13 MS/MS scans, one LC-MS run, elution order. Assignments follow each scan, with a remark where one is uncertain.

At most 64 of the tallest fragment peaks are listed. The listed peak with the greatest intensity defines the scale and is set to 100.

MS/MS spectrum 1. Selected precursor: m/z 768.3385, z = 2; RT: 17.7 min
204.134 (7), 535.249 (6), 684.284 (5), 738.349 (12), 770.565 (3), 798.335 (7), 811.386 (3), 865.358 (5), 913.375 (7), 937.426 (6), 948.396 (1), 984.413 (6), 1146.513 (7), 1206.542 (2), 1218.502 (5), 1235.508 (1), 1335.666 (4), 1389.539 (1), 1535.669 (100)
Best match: GIC[+57.0215]HMQAN[+0.9840]AYANGK (confidence 80%)
Peak labels: 204.134 (y2); 535.249 (y5-NH3); 738.349 (y7); 798.335 (b7); 913.375 (b8); 937.426 (y9); 984.413 (b9); 1218.502 (b11); 1535.669 (precursor)

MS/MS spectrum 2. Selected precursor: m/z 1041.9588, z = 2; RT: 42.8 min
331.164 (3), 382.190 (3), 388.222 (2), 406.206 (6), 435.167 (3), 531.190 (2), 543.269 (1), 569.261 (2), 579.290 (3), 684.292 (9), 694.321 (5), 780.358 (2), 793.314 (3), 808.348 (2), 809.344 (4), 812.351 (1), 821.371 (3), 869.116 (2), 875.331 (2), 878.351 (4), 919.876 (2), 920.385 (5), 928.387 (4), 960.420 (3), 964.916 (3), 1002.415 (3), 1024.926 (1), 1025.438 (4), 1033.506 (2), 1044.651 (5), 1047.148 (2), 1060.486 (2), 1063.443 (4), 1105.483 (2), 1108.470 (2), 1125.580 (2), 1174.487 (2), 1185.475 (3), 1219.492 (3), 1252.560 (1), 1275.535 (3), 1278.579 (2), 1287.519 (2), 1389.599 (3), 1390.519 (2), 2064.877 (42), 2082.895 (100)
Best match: LNTSYNNTNTFQDYGSSR at M+1 (confidence 50%); else LNTSYN[+0.9840]NTNTFQDYGSSR (confidence 25%); else LN[+0.9840]TSYNNTNTFQDYGSSR (confidence 5%)
Peak labels for the leading candidate: 406.206 (y4); 569.261 (y5); 684.292 (y6); 812.351 (y7); 1060.486 (y9); 1105.483 (b10-H2O); 1252.560 (b11-H2O); 1275.535 (y11); 1389.599 (y12)

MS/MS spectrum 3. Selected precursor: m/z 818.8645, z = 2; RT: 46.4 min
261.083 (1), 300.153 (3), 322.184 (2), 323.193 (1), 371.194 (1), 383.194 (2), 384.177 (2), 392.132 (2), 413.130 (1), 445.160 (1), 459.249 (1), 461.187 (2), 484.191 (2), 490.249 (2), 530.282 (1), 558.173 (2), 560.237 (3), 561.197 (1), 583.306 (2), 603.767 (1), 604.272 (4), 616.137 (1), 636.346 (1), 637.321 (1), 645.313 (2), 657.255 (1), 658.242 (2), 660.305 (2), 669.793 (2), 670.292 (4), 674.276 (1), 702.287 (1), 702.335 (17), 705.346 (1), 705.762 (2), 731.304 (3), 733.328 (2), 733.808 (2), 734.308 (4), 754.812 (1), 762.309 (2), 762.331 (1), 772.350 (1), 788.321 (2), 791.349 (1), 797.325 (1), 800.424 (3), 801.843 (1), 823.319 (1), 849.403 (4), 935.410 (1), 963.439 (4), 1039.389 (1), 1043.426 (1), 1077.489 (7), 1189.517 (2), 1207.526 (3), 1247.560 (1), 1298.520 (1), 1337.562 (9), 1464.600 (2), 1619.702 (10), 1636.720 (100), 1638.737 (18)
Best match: IGQ[+0.9840]MENNFGDAHFR (confidence 98%)
Peak labels: 300.153 (b3); 322.184 (y2); 459.249 (y3); 530.282 (y4); 560.237 (b5); 603.767 (y10 2+); 645.313 (y5); 657.255 (b6-NH3); 674.276 (b6); 702.335 (y6); 733.808 (y12 2+); 762.331 (y13 2+); 788.321 (b7); 849.403 (y7); 935.410 (b8); 963.439 (y8); 1077.489 (y9); 1189.517 (y10-NH3); 1298.520 (b12-NH3); 1337.562 (y11); 1636.720 (precursor)

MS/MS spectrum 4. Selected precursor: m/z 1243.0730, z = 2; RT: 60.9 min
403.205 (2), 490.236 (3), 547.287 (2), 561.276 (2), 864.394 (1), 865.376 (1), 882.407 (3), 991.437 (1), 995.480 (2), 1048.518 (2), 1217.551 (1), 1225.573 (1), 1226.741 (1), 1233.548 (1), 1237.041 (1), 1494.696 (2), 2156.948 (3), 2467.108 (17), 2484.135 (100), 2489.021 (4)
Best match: TNIFADDNVSSSN[-17.0265]AALGTYASNNR (confidence 20%); else TNIFADDN[-17.0265]VSSSNAALGTYASNNR (confidence 15%)
Peak labels for the leading candidate: 403.205 (y3); 490.236 (y4); 547.287 (b5); 561.276 (y5); 864.394 (y8-H2O); 865.376 (y8-NH3); 882.407 (y8); 1048.518 (y10-H2O); 1217.551 (y12-NH3); 1233.548 (b12-H2O); 2156.948 (y21)

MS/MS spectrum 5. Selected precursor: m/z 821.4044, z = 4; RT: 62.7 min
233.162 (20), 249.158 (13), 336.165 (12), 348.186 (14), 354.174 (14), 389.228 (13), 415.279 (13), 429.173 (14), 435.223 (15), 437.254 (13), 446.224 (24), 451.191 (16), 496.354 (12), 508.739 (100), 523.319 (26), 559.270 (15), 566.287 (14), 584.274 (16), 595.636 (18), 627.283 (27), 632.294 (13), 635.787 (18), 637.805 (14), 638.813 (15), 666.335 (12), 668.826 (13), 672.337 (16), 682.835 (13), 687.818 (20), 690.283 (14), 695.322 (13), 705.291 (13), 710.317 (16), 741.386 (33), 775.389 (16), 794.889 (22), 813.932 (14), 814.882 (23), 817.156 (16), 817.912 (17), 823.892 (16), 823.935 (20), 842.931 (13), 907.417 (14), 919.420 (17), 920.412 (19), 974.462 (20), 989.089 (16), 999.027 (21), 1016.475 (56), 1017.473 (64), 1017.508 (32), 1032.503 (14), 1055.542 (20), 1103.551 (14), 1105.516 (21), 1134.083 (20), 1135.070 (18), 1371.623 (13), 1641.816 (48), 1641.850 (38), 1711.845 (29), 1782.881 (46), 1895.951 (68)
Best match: AYLYDN[+0.9840]KKPEAAAQFALVNGTPGGTSSYGYK (confidence 30%); else AYLYDNKKPEAAAQ[+0.9840]FALVNGTPGGTSSYGYK (confidence 25%)
Peak labels for the leading candidate: 508.739 (y10 2+); 559.270 (y11 2+); 635.787 (y13-H2O 2+); 638.813 (b11-H2O 2+); 817.156 (precursor-NH3 4+); 919.420 (y9); 1016.475 (y10); 1017.473 (y10 M+1); 1134.083 (b21 2+); 1135.070 (y23-NH3 2+); 1641.816 (precursor 2+); 1711.845 (b15); 1782.881 (b16); 1895.951 (b17)

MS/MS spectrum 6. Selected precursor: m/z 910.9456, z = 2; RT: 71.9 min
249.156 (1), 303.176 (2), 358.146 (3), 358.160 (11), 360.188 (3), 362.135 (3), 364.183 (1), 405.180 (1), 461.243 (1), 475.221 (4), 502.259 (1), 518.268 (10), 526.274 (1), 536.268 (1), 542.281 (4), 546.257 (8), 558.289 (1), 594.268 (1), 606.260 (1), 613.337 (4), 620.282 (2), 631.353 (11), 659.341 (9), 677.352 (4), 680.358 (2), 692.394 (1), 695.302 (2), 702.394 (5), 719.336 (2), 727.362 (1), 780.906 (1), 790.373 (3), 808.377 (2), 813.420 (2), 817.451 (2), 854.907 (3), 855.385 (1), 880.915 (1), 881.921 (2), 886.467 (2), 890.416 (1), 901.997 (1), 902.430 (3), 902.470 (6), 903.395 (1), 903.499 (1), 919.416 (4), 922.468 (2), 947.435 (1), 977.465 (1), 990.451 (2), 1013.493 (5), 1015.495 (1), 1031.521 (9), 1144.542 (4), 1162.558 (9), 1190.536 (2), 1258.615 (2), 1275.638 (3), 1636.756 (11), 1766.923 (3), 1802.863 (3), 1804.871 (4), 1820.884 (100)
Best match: LADT[-18.0106]YLMEAEALGGTGAR (confidence 60%); else LAD[-18.0106]TYLMEAEALGGTGAR (confidence 30%)
Peak labels for the leading candidate: 303.176 (y3); 362.135 (internal DT[-18.0106]Y); 461.243 (y5); 475.221 (internal DT[-18.0106]YL); 518.268 (y6); 546.257 (b5); 613.337 (y7-H2O); 631.353 (y7); 659.341 (b6); 702.394 (y8); 790.373 (b7); 813.420 (y9-H2O); 902.430 (precursor-NH3 2+); 902.470 (y10); 919.416 (b8); 990.451 (b9); 1013.493 (y11-H2O); 1031.521 (y11); 1144.542 (y12-H2O); 1162.558 (y12); 1190.536 (b11); 1258.615 (y13-NH3); 1275.638 (y13); 1636.756 (y16); 1820.884 (precursor)

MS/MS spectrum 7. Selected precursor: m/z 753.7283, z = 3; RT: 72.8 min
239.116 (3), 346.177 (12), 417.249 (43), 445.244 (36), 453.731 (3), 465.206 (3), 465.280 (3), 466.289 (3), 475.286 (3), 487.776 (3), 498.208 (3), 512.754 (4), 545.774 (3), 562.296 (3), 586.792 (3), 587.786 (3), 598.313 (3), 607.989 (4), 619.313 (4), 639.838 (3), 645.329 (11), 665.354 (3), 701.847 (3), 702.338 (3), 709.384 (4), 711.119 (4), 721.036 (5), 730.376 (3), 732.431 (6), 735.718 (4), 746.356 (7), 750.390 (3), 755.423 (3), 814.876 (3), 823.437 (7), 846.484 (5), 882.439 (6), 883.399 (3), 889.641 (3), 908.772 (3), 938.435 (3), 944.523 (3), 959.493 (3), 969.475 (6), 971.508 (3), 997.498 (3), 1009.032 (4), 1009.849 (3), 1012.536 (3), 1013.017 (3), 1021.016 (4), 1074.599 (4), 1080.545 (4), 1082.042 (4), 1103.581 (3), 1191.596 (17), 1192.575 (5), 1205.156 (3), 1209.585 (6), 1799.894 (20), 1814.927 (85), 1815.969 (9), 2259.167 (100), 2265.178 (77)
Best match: VYT[-18.0106]VPLISDWENQKEISQK (confidence 85%)
Peak labels: 346.177 (b3); 417.249 (a4); 445.244 (b4); 475.286 (y4); 487.776 (y8 2+); 645.329 (y10 2+); 732.431 (y6); 746.356 (y12 2+); 1080.545 (y18 2+); 1103.581 (y9); 1814.927 (y15); 2259.167 (precursor)

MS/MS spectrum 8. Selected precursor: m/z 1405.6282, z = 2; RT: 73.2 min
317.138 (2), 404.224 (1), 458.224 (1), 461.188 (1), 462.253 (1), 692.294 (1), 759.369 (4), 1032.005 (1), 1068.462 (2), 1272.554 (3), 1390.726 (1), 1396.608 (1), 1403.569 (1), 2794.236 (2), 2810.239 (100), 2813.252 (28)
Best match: QTDLSNVSSDYLNTGFTFEDN[+0.9840]GTQR (confidence 50%)
Peak labels: 404.224 (y3); 458.224 (b4); 1068.462 (y9); 1272.554 (y11); 1396.608 (precursor-H2O 2+); 2810.239 (precursor)

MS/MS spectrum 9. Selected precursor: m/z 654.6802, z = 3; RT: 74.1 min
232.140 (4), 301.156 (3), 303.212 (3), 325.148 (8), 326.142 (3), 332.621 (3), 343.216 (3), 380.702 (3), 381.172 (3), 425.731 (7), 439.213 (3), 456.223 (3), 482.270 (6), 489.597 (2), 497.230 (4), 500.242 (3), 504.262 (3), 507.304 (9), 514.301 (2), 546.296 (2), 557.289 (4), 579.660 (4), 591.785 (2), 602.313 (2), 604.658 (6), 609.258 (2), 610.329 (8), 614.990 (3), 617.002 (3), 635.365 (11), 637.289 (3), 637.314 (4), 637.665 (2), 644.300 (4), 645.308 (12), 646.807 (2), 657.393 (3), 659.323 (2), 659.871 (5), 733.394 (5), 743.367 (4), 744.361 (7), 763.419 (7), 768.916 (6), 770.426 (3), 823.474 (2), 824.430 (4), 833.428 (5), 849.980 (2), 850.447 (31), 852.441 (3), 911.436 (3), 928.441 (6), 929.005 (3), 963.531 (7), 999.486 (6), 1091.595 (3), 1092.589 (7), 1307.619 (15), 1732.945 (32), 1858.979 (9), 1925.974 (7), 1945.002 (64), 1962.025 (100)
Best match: ND[-18.0106]LTAFVQGAISQQGFKR (confidence 55%); else NDLT[-18.0106]AFVQGAISQQGFKR (confidence 30%)
Peak labels for the leading candidate: 303.212 (y2); 325.148 (b3); 425.731 (y7 2+); 482.270 (y8 2+); 497.230 (b5); 507.304 (y4); 546.296 (y10 2+); 610.329 (y11 2+); 635.365 (y5); 644.300 (b6); 659.871 (y12 2+); 733.394 (y13 2+); 743.367 (b7); 763.419 (y6); 768.916 (y14 2+); 833.428 (y7-NH3); 850.447 (y7); 911.436 (b9-NH3); 928.441 (b9); 963.531 (y8); 999.486 (b10); 1091.595 (y10); 1732.945 (y16-H2O)

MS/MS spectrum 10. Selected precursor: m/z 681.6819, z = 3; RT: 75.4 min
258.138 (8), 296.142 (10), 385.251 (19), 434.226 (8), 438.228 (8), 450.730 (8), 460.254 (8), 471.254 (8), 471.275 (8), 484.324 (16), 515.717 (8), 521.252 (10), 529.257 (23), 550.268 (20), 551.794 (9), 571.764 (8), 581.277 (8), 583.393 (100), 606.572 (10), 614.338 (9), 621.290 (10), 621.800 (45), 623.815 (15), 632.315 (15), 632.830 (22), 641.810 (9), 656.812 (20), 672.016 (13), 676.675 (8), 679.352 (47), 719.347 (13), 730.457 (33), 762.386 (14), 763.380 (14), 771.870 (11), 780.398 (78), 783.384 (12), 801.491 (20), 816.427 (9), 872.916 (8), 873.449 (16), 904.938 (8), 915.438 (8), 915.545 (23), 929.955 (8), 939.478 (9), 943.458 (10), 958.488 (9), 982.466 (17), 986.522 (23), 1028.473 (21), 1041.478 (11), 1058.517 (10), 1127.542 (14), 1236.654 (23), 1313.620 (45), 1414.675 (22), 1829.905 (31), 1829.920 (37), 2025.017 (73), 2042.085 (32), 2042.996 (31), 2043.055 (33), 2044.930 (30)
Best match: PAYKEVGAGLNYTYNNLR (confidence 90%)
Peak labels: 460.254 (b4); 529.257 (y8 2+); 623.815 (b12-NH3 2+); 632.315 (b12 2+); 679.352 (y5); 719.347 (y13-NH3 2+); 762.386 (y6-H2O); 763.380 (y6-NH3); 780.398 (y6); 783.384 (y14-H2O 2+); 816.427 (b8); 873.449 (b9); 943.458 (y7); 986.522 (b10)

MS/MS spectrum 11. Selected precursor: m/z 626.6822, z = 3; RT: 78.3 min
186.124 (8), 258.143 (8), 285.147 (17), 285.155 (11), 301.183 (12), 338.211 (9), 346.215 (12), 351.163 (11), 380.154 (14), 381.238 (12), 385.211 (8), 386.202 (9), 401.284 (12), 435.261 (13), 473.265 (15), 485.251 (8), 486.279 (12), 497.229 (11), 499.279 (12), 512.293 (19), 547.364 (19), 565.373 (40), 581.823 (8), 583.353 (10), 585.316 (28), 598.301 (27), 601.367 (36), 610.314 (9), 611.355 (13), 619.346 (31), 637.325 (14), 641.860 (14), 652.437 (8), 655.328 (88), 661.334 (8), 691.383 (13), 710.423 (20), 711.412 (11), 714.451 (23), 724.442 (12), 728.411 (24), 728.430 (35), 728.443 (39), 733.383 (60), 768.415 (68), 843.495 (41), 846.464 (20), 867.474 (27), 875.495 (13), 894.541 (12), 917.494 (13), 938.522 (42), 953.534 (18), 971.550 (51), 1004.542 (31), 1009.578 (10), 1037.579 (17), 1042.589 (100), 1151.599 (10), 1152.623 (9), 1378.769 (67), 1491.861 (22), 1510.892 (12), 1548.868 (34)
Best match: unknown

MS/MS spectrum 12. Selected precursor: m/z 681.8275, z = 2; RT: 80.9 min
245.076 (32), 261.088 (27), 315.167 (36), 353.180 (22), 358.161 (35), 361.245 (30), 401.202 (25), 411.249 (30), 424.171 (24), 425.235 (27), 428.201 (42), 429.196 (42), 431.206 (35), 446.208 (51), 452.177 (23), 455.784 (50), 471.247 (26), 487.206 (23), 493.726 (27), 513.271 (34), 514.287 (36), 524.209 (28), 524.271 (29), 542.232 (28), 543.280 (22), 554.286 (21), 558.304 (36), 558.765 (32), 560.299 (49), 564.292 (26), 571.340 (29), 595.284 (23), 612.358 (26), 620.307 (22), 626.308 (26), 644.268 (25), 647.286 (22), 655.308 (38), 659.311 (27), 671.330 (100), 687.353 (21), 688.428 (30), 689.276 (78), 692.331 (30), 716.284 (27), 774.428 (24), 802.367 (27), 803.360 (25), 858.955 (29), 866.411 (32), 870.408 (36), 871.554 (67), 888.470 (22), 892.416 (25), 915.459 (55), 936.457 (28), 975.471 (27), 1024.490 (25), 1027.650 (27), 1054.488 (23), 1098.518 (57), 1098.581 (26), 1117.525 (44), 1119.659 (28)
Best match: LDEIAEMLNSIN[+0.9840] (confidence 70%); else LDEIAEMLN[+0.9840]SIN (confidence 20%)
Peak labels for the leading candidate: 315.167 (internal LNS); 358.161 (b3); 446.208 (internal MLNS); 471.247 (b4); 524.271 (b5-H2O); 543.280 (y5-H2O); 671.330 (b6); 692.331 (y6); 802.367 (b7); 803.360 (y7-H2O); 892.416 (y8); 915.459 (b8); 1098.518 (b10-H2O); 1117.525 (y10-NH3)

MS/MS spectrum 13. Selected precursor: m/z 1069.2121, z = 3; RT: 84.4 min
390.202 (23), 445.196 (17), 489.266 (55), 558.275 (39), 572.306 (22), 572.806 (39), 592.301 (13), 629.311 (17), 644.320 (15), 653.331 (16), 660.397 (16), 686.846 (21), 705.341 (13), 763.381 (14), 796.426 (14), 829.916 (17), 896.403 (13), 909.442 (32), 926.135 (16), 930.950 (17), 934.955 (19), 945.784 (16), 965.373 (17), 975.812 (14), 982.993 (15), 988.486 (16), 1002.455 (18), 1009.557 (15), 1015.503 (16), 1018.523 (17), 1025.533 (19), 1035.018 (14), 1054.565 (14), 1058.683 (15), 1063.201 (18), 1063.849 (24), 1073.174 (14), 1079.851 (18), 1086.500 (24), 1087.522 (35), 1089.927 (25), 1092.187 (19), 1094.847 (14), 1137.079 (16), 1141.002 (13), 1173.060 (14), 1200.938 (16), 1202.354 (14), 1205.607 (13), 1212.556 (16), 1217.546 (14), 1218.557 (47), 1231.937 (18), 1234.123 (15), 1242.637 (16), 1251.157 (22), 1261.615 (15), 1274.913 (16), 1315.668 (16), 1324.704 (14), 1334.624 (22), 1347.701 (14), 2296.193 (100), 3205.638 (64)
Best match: TEDVLFGFPILLTTGNDGGNPISNAATVENK at M+1 (confidence 55%)
Peak labels: 390.202 (y3); 445.196 (b4); 489.266 (y4); 558.275 (b5); 572.306 (y11 2+); 572.806 (y11 2+ M+1); 644.320 (y6-NH3); 705.341 (b6); 909.442 (b8); 988.486 (b9-H2O); 1035.018 (y21-NH3 2+); 1063.201 (precursor-NH3 3+); 1315.668 (y26-NH3 2+); 2296.193 (y23)

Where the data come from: Species sampled: Flavobacterium johnsoniae. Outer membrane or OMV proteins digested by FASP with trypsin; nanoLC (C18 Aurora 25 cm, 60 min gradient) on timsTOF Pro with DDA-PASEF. Conditions of this sample: medium: CYE medium. Digestion was done with trypsin. Which instrument? timsTOF Pro.